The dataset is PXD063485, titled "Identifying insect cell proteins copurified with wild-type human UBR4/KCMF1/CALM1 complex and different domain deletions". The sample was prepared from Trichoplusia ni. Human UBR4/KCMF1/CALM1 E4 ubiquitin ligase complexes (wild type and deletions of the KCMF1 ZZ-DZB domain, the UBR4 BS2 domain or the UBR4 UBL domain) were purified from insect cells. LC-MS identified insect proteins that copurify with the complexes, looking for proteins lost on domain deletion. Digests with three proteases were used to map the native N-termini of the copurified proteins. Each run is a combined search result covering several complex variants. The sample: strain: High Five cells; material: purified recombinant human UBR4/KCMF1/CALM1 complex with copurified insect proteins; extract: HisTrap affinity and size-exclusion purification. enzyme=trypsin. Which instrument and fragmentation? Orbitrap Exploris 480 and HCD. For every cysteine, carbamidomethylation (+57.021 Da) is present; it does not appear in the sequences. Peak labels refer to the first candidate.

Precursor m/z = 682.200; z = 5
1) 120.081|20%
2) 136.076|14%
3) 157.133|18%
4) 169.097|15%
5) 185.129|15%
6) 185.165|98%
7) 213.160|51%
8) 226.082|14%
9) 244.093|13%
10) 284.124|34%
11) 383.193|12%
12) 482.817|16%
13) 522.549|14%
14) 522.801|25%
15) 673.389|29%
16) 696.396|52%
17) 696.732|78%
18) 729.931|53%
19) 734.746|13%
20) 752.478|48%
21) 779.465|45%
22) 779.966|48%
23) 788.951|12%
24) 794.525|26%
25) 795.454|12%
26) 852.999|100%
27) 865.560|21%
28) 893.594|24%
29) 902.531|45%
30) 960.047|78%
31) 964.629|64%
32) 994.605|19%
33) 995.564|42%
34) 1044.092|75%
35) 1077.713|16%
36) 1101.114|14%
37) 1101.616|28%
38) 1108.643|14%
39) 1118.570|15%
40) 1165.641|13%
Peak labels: 120.08 [imm. F]; 157.13 [internal LA-28]; 169.10 [internal PA]; 185.13 [internal LA]; 185.17 [a2]; 213.16 [b2]; 226.08 [internal EN-18]; 244.09 [internal EN]; 284.12 [internal PAD]; 383.19 [internal PADV]; 482.82 [b10^2]; 673.39 [y12^2]; 696.40 [y19^3]; 696.73 [y19^3 iso1]; 729.93 [y13^2]; 779.47 [y14^2]; 779.97 [y14^2 iso1]; 794.53 [b8]; 853.00 [y15^2]; 893.59 [b9]; 902.53 [y16^2]; 960.05 [y17^2]; 964.63 [b10]; 995.56 [y18^2]; 1044.09 [y19^2]; 1077.71 [b11]; 1101.11 [y20^2]; 1101.62 [y20^2 iso1]; 1165.64 [y21^2]
Rank 1: LVLAARAVVAIENPADVFVISSRPFGQRAVLK - fairly confident
Mods: none; Matched intensity: 85%; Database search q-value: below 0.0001; Protein: Small ribosomal subunit protein uS2 (LOC113492011, A0A7E5V9W6); Position in protein: 58-89; Organism: Trichoplusia ni; Order not fixed by the main ion series: L1-V2, L3-V8, S21-K32